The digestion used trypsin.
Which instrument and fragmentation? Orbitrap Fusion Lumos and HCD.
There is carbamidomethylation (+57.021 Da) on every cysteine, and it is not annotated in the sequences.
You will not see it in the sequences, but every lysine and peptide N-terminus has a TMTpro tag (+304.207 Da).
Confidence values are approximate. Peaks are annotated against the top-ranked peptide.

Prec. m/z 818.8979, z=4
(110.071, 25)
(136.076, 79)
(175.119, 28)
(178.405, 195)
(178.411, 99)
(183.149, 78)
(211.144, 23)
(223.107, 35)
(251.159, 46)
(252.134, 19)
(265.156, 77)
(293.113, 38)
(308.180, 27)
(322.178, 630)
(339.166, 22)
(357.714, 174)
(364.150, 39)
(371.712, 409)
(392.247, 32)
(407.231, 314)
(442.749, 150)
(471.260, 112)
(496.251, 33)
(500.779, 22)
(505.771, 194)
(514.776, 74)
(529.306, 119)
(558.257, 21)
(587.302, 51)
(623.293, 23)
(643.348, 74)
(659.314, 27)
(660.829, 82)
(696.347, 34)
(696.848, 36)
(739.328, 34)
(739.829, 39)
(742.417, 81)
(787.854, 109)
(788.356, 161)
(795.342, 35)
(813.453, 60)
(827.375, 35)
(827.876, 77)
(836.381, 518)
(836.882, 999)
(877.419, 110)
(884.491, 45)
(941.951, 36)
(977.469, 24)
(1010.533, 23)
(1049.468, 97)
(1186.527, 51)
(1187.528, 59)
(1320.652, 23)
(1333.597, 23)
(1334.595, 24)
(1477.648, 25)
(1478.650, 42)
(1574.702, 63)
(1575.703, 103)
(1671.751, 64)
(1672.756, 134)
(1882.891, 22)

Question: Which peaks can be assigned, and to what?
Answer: 175.119 (y1 +R); 496.251 (y4 +GTY); 659.314 (y5 +Y); 877.419 (y7 +FA); 1049.468 (y9 +GD); 1186.527 (y10 +H); 1333.597 (y11 +F); 1477.648 (y13 +GS); 739.328 (y13 2+); 1574.702 (y14 +P); 787.854 (y14 2+); 1671.751 (y15 +P); 836.381 (y15 2+); 392.247 (b1 +S); 529.306 (b2 +H); 265.156 (b2 2+); 643.348 (b3 +N); 322.178 (b3 2+); 742.417 (b4 +V); 371.712 (b4 2+); 813.453 (b5 +A); 407.231 (b5 2+); 884.491 (b6 +A); 442.749 (b6 2+); 471.260 (b7 2+ +G); 514.776 (b8 2+ +S); 1320.652 (b10 +YE); 660.829 (b10 2+); 696.347 (b11 2+ +A); 827.375 (y15-H2O 2+); 1010.533 (b8-H2O); 505.771 (b8-H2O 2+); 587.302 (b9-H2O 2+); 183.149 (internal-PL-CO); 211.144 (internal-PL); 252.134 (internal-PPG); 293.113 (internal-YE); 339.166 (internal-PPGS); 364.150 (internal-YEA); 623.293 (internal-PPGSFH); 110.071 (imm(H)); 136.076 (imm(Y)); 696.848 (b11 2+ 13C); 739.829 (y13 2+ 13C); 788.356 (y14 2+ 13C); 836.882 (y15 2+ 13C); 1187.528 (y10 13C); 1334.595 (y11 13C); 1478.650 (y13 13C); 1575.703 (y14 13C)

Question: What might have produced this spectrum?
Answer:
- SHNVAAGSYEAPLPPGSFHGDFAYGTYR [99%]

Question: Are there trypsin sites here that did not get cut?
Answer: None.

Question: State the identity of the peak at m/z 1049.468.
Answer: Ion: y9. m/z: 1049.468. Corresponds to the last 9 residues (GDFAYGTYR), charge 1+.

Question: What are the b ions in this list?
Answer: b1, b2, b3, b4, b5, b6, b7, b8, b10 and b11.

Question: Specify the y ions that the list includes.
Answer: y1, y4, y5, y7, y9, y10, y11, y13, y14 and y15.